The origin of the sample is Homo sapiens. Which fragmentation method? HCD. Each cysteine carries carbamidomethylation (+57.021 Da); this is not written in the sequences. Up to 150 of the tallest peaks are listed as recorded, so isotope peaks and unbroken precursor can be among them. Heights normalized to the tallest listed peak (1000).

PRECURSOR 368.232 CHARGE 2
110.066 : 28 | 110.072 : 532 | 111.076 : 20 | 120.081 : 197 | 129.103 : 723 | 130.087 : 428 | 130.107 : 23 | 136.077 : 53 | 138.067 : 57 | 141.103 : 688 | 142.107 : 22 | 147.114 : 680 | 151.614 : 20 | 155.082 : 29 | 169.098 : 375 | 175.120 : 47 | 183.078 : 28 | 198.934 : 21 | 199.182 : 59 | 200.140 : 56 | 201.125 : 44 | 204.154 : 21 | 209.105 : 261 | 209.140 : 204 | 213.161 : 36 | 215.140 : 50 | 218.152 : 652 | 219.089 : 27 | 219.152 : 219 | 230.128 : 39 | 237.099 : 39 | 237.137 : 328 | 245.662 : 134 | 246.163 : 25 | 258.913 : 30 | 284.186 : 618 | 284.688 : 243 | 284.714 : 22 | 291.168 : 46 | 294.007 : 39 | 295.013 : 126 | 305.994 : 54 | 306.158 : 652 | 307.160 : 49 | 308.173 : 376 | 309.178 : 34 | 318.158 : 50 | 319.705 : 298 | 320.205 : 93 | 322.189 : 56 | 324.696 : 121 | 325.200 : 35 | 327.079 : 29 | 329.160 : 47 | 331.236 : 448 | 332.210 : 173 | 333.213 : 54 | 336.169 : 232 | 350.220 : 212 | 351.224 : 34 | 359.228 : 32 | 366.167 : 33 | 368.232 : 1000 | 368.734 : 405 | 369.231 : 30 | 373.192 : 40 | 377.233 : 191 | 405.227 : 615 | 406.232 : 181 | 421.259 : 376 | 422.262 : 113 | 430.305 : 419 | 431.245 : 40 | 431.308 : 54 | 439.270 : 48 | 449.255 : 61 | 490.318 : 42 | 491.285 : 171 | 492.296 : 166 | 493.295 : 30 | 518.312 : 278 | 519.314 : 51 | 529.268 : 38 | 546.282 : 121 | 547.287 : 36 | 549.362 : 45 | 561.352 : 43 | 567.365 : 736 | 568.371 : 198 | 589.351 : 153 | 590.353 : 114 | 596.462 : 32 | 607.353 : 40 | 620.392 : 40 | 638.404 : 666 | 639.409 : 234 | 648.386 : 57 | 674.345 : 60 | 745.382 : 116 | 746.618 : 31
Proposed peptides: {"PAHVIAK": "99%"}
Monoisotopic mass: 734.4439 Da; Protein: SH3 domain-containing YSC84-like protein 1 (SH3YL1, Q96HL8); Order not shown by the fragments: none
Annotation:
mz,ion
110.072,Imm-H
111.076,Imm-H isotope
129.103,y(1)-H2O
130.087,y(1)-NH3
130.107,y(1)-H2O isotope
141.103,a(2)
142.107,a(2) isotope
147.114,y(1)
169.098,b(2)
200.140,y(2)-H2O
201.125,y(2)-NH3
209.105,int. AH
209.140,int. HV-CO
213.161,int. VI
218.152,y(2)
237.137,int. HV
284.186,y(5) 2+
284.688,y(5) 2+ isotope
306.158,b(3)
307.160,b(3) isotope
308.173,int. AHV
309.178,int. AHV isotope
319.705,y(6) 2+
320.205,y(6) 2+ isotope
331.236,y(3)
350.220,int. HVI
351.224,int. HVI isotope
359.228,parent-H2O 2+
368.232,parent 2+
368.734,parent 2+ isotope
377.233,a(4)
405.227,b(4)
406.232,b(4) isotope
421.259,int. AHVI
422.262,int. AHVI isotope
430.305,y(4)
431.308,y(4) isotope
490.318,a(5)
518.312,b(5)
519.314,b(5) isotope
561.352,a(6)
567.365,y(5)
568.371,y(5) isotope
589.351,b(6)
590.353,b(6) isotope
638.404,y(6)
639.409,y(6) isotope